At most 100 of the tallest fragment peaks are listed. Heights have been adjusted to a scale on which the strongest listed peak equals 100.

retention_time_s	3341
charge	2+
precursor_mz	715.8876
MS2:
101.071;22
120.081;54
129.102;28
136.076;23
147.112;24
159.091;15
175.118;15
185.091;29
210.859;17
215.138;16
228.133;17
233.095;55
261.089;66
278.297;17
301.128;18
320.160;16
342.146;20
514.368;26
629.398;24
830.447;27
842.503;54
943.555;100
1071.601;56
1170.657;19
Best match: EMVQTNVDLIIR 0.99
Mods: none; Organism: Saccharomyces cerevisiae
Fragment matches: 101.071 immonium Q; 175.118 y1; 228.133 VQ internal; 233.095 a2; 261.089 b2; 342.146 b3-H2O; 514.368 y4; 629.398 y5; 842.503 y7; 943.555 y8; 1071.601 y9

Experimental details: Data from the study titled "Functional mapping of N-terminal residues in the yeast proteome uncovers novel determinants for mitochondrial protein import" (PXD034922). Material from Saccharomyces cerevisiae was analysed. The study tests whether N-terminal acetyltransferases NatA, NatB and NatC bind translating ribosomes that make specific sets of proteins, especially mitochondrial precursors for NatC. Protein A-tagged catalytic subunits (Ard1p, Nat3p, Mak3p) were immunoprecipitated by selective translating ribosome affinity purification, with an untagged strain as control. Co-purified proteins were identified by label-free LC-MS/MS in two independent experiments. Experimental condition: strain: BY4741; material: cells; genotype: NAT3-protein A tagged; treatment: bait Nat3p (NatB); extract: IgG affinity purification of translating ribosomes (sel-TRAP). Peptides were generated by digestion with trypsin. Acquisition: HCD on Q Exactive.